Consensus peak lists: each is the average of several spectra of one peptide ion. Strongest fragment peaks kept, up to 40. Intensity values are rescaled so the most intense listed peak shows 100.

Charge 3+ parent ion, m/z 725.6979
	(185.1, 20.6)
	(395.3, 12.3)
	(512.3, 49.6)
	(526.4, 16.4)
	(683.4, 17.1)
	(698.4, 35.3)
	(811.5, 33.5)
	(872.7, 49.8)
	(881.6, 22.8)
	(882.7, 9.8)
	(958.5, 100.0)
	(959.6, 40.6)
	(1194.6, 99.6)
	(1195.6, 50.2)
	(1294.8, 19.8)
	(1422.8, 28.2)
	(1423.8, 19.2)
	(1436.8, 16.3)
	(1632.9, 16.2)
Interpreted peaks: 512.3 = y4, 698.4 = y6, 811.5 = y7, 958.5 = y8, 1194.6 = y10, 1422.8 = y12, 1632.9 = y14, 881.6 = y15^2+, 872.7 = y15-18^2+, 526.4 = b5-17, 959.6 = y8 iso1, 1195.6 = y10 iso1, 1423.8 = y12 iso1
Top hit: NLGEEPIEVHVFLADMYAK, 99%
Order not shown by the fragments: N1-E4, P6-I7, E8-V9, H10-V11, A14-D15, M16-K19

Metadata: The sample was sourced from Zea mays. Precursors were fragmented using HCD. Expect fragment mass errors of up to 0.5 m/z.